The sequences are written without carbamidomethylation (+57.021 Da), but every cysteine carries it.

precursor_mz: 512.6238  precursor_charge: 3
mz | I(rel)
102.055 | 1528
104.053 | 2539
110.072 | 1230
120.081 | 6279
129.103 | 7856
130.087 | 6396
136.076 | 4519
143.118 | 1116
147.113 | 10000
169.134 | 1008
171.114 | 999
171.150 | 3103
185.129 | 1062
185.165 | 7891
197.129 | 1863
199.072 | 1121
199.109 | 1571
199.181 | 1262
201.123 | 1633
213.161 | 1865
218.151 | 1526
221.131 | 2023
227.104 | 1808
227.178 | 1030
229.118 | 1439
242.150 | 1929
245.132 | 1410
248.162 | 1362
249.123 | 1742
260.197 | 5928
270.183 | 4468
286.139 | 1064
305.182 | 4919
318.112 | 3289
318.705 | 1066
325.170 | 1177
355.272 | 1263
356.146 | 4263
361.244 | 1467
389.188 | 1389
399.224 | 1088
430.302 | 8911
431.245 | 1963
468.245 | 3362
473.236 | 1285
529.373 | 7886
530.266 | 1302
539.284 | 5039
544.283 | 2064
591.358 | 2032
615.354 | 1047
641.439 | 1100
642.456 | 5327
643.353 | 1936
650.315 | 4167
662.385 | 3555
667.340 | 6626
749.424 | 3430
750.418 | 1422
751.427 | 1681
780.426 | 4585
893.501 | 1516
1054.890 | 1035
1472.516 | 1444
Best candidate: LVADMLLIQAYSAK [99%]
Theoretical neutral mass: 1534.8429 Da | Bond coverage: 11 of 13 | Order not fixed by the main ion series: L1-V2, A3-D4
Fragment ions: 104.053 [immonium M]; 129.103 [y1-H2O]; 130.087 [y1-NH3]; 136.076 [immonium Y]; 147.113 [y1]; 185.165 [a2]; 201.123 [y2-NH3]; 213.161 [b2]; 218.151 [y2]; 286.139 [internal VAD]; 305.182 [y3]; 318.112 [internal ADM]; 325.170 [y6-H2O++]; 399.224 [b4]; 468.245 [y4]; 530.266 [b5]; 539.284 [y5]; 615.354 [a6]; 643.353 [b6]; 650.315 [y6-NH3]; 667.340 [y6]; 780.426 [y7]; 893.501 [y8]

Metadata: Derived from Homo sapiens. Recorded for this sample: method: Q Exactive, LC-MS/MS. The digestion used trypsin. Fragmentation type: HCD.